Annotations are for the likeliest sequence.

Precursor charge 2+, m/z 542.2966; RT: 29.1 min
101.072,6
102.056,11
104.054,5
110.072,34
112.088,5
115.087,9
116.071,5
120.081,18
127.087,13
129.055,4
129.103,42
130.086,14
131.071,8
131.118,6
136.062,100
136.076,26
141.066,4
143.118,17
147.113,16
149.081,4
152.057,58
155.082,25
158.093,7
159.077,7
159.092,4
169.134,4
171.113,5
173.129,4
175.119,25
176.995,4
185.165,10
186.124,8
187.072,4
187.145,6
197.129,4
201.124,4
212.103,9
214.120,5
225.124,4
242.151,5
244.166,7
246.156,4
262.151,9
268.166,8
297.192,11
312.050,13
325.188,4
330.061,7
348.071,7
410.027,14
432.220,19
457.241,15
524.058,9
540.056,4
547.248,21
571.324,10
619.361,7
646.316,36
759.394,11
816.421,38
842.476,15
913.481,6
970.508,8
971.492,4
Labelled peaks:
- y1 +R, 175.119
- y3 +QE, 432.220
- y4 +D, 547.248
- y5 +V, 646.316
- y6 +L, 759.394
- y7 +G, 816.421
- y8 +P, 913.481
- y8(2+), 457.241
- b2 +LG, 171.113
- b3 +P, 268.166
- b4 +G, 325.188
- y1-NH3, 158.093
- a2, 143.118
- a4, 297.192
- internal-GPG, 212.103
- Q immonium, 101.072
- E immonium, 102.056
- R-NH3 immonium, 112.088
Best candidate: LGPGLVDQER (99%)
PTMs: none | Chemical formula: C46H78N14O16 | Error: +6.1 ppm | Cleavages seen: 7 of 9 | Measured neutral mass: 1082.579 Da | Residues the ladder does not order: L1-G2, Q8-E9

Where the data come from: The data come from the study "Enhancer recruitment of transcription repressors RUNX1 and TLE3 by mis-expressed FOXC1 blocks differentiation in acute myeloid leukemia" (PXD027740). Sample organism: Homo sapiens. Experimental condition: strain: Fujioka; material: cultured cells, crosslinked nuclear lysate; clinical group: acute myeloid leukemia; treatment: FOXC1 antibody pull-down; extract: RIME immunoprecipitate. The sample was digested using trypsin. Measured on Q Exactive (HCD).